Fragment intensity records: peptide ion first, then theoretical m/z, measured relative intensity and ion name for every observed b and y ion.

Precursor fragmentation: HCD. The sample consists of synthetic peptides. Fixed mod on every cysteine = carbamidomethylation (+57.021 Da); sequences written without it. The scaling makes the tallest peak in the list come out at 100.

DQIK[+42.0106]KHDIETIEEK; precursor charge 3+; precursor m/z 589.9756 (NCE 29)
147.113 32 y1
244.093 64 b2
276.155 36 y2
357.177 5 b3
396.722 7 b6++
405.198 4 y3
454.235 30 b7++
510.777 12 b8++
557.275 20 y9++
575.299 7 b9++
619.330 13 y5
621.322 15 y10++
625.822 18 b10++
682.364 13 b11++
706.375 67 y11++
746.886 24 b12++
748.372 19 y6
762.917 100 y12++
811.407 6 b13++
861.456 14 y7
976.483 13 y8
1113.542 7 y9

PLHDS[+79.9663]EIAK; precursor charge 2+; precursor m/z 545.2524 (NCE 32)
147.113 36 y1
211.144 13 b2
218.150 28 y2
331.234 6 y3
348.203 10 b3
440.184 50 y7++
460.277 5 y4
463.230 7 b4
496.726 100 y8++
627.275 5 y5
742.302 6 y6
759.271 5 b6
872.355 10 b7
879.361 18 y7
943.392 5 b8
992.445 5 y8

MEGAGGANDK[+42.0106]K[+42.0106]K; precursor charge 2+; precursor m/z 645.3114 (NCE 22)
147.113 18 y1
261.090 60 b2
317.218 11 y2
318.112 33 b3
389.149 46 b4
446.170 12 b5
451.241 10 y8++
486.759 6 y9++
487.324 10 y3
503.192 5 b6
515.270 100 y10++
574.229 10 b7
579.791 32 y11++
602.351 11 y4
688.272 4 b8
716.394 30 y5
787.431 16 y6
803.299 6 b9
844.452 32 y7
901.474 92 y8
972.511 13 y9
1029.532 69 y10
1143.510 10 b11
1158.575 7 y11

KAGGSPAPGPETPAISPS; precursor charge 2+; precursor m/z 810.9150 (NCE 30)
203.103 100 y2
290.135 43 y3
314.182 2 b4
401.214 6 b5
403.219 1 y4
475.241 1 b11++
498.267 1 b6
525.764 6 b12++
569.304 33 b7
571.309 12 y6
574.291 6 b13++
609.809 12 b14++
666.357 7 b8
672.356 2 y7
709.867 6 b16++
723.378 7 b9
758.394 2 b17++
898.452 1 y9
949.474 7 b11
1050.521 25 b12
1052.526 8 y11
1218.611 13 b14
1331.695 16 b15
1418.727 12 b16

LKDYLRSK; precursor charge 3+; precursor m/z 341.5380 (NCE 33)
147.113 23 y1
234.145 11 y2
242.186 3 b2
333.700 21 y5++
357.213 6 b3
390.246 25 y3
503.330 63 y4
520.277 3 b4
666.393 73 y5
781.420 100 y6